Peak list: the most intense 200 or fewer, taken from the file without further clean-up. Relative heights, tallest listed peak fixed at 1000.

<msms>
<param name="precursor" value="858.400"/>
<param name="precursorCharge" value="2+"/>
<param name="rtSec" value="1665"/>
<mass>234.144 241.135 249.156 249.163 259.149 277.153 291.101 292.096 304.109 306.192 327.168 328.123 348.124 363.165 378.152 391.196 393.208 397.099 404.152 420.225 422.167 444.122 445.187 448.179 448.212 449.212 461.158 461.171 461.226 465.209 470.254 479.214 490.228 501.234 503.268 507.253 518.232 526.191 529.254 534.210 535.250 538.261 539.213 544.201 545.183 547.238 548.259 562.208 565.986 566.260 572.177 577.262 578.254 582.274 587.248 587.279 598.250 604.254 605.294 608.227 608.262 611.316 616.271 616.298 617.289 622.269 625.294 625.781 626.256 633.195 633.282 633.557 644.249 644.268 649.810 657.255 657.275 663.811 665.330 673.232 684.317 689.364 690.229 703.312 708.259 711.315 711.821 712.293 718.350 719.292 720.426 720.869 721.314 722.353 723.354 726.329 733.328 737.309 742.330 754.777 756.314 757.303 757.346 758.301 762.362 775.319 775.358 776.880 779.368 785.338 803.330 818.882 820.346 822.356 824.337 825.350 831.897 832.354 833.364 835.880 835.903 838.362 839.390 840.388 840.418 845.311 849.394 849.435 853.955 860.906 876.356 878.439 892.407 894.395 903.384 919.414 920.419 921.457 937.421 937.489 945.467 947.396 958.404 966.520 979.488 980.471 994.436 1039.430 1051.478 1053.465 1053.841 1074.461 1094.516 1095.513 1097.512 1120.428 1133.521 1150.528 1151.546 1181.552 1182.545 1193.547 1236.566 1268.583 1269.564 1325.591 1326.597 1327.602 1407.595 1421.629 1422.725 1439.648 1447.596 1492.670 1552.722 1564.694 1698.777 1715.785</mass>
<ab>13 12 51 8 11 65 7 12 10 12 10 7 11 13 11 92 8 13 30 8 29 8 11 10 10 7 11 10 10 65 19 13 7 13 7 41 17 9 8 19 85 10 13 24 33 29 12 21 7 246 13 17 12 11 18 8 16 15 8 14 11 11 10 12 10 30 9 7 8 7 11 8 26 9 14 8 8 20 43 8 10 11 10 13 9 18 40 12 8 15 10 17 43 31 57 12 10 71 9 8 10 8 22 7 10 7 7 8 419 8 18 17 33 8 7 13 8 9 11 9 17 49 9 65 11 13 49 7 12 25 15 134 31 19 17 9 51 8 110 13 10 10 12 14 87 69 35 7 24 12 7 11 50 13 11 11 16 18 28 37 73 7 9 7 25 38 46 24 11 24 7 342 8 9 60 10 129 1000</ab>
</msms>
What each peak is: 234.144 [y2], 465.209 [y4], 566.260 [y5], 665.330 [y6], 722.353 [y7], 779.368 [y8], 878.439 [y9], 979.488 [y10], 1094.516 [y11], 1181.552 [y12], 1268.583 [y13], 1325.591 [y14], 1439.648 [y15], 1552.722 [y16], 776.880 [y16++], 277.153 [b2], 391.196 [b3], 448.212 [b4], 535.250 [b5], 737.309 [b7], 838.362 [b8], 937.421 [b9], 994.436 [b10], 1051.478 [b11], 1150.528 [b12], 448.179 [y4-NH3], 548.259 [y5-H2O], 582.274 [y12-H2O++], 625.781 [y13-H2O++], 1421.629 [y15-H2O], 711.315 [y15-H2O++], 711.821 [y15-NH3++], 518.232 [b5-NH3], 719.292 [b7-H2O], 820.346 [b8-H2O], 919.414 [b9-H2O], 1133.521 [b12-NH3], 249.156 [a2], 420.225 [a4], 507.253 [a5], 849.394 [precursor-H2O++], 1715.785 [precursor], 1095.513 [y11 M+1], 1326.597 [y14 M+1], 1327.602 [y14 M+2]
Top hit: YINGSSDTVGGVTC(+57.02)ASK 0.99
Modified residues: carbamidomethylation on C14
Molecular formula: C70H114N20O28S
Calculated monoisotopic mass: 1714.7832 Da
Intensity explained: 63%
Bonds covered: 14 of 16
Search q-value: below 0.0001
Neutral mass: 1714.785 Da
Order not shown by the fragments: C14-A15, S16-K17

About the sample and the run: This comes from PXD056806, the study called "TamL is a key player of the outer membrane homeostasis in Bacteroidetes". In terms of species, the sample is from Flavobacterium johnsoniae. Conditions of this sample: medium: CYE medium. Peptides were generated by digestion with trypsin. MS/MS acquired on timsTOF Pro.